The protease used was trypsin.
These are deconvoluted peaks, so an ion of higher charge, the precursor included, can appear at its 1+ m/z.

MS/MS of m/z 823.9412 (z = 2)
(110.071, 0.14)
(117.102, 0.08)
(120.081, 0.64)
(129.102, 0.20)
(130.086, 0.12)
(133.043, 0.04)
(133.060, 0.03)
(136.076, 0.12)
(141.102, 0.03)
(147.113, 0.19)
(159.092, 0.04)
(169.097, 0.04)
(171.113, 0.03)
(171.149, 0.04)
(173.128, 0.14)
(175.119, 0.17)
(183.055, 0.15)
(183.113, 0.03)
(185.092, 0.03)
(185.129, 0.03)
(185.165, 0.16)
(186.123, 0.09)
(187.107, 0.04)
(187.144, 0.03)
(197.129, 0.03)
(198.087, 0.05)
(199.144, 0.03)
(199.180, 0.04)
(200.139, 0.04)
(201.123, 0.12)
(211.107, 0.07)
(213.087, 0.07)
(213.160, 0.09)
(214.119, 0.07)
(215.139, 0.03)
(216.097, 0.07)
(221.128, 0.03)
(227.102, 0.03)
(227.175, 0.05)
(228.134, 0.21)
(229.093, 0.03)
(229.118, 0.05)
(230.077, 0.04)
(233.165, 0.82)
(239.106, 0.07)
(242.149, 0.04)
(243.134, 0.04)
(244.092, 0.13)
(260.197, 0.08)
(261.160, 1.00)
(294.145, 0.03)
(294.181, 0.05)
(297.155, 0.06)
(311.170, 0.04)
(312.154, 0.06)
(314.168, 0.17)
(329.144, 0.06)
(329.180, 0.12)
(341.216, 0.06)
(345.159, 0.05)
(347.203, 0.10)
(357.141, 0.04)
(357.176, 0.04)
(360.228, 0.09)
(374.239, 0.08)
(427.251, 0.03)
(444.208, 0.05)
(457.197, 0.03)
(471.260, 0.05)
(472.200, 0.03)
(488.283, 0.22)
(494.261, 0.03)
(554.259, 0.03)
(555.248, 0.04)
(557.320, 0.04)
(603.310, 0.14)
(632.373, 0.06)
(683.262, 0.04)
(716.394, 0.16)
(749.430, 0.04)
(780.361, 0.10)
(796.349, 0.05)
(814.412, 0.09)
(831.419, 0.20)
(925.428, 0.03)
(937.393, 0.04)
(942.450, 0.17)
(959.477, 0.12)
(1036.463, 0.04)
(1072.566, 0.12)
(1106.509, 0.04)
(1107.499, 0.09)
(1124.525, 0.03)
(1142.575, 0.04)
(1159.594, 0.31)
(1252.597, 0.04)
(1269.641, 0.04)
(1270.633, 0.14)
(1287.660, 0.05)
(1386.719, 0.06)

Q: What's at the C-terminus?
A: Lysine [K].

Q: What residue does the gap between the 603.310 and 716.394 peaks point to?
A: With a residue mass of 113.084, leucine or isoleucine (L/I) matches the gap of 113.084.

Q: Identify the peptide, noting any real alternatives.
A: FLVQSLQDLDNNLK
Match probability: 99%
Alternative assignments: none

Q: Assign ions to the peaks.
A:
F immonium: 120.081
y1-H2O: 129.102
y1-NH3: 130.086
y1: 147.113
internal SL-CO: 173.128
internal SL-H2O: 183.113
internal LV-CO: 185.165
internal QS-H2O: 198.087
internal VQ-CO: 200.139
internal SL: 201.123
internal LV: 213.160
internal QS: 216.097
internal VQ: 228.134
internal NN: 229.093
internal DL: 229.118
internal DN: 230.077
a2: 233.165
internal LQ: 242.149
internal QD: 244.092
y2: 260.197
b2: 261.160
internal QSL-H2O: 311.170
internal QSL: 329.180
internal LVQ: 341.216
internal LQD: 357.176
b3: 360.228
y3: 374.239
internal SLQD: 444.208
b4-NH3: 471.260
internal QDLD: 472.200
b4: 488.283
y5: 603.310
y6: 716.394
y7: 831.419
y8-NH3: 942.450
y8: 959.477
y9: 1072.566
b10-NH3: 1142.575
b10: 1159.594
y11-H2O: 1269.641
y11-NH3: 1270.633
y11: 1287.660
y12: 1386.719

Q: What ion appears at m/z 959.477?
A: m/z 959.477, ion y8, the last 8 residues (QDLDNNLK), charge 1+.

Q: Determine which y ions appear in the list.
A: y1, y2, y3, y5, y6, y7, y8, y9, y11 and y12.

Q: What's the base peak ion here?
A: The ion at m/z 261.160 is b2, corresponding to the first 2 residues (FL), charge 1+.

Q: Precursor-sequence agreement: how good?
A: The calculated m/z equals 823.9410; accordingly, the error equals +0.2 ppm.